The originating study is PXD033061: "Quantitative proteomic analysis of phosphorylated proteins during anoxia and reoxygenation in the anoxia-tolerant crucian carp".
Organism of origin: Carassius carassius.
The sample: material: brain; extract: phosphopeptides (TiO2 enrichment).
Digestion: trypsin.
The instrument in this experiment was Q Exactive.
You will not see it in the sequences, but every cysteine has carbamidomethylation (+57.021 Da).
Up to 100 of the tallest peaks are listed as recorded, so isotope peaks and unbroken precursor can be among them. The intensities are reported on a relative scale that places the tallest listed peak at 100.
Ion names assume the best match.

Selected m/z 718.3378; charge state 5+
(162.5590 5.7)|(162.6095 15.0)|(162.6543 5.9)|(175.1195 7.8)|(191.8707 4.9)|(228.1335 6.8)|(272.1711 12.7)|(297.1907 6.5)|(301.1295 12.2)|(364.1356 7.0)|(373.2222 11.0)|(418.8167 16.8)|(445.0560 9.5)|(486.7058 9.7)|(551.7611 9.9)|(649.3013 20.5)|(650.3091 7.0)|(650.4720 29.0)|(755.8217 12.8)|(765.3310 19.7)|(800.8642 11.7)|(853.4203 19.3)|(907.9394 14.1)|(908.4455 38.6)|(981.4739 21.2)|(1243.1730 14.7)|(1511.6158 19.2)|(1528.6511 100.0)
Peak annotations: {"175.1195": "y1 +R", "272.1711": "y2 +P", "373.2222": "y3 +T", "853.4203": "y8", "981.4739": "y9 +Q", "649.3013": "y13++", "1528.6511": "y15 +CA", "301.1295": "b2 +YH", "486.7058": "b8++", "1511.6158": "y15-NH3", "755.8217": "y15-H2O++", "228.1335": "internal-VQ"}
Best hit: YHHHPGQDPLKEFVQFVCADGSGQASGQHTPR
Confidence in the match: probable
Molecular formula: C156H227N49O48S | Theoretical neutral mass: 3586.6549 Da | Explained intensity: 54% | Cleavages seen: 9 of 31 | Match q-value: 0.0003 | Source protein: Nuclear factor 1 (LOC113067710, A0A6P6MHJ2) | Measured neutral mass: 3586.653 Da | Residues the ladder does not order: Y1-H2, H3-D8, P9-V17, C18-A19, D20-G23, A25-H29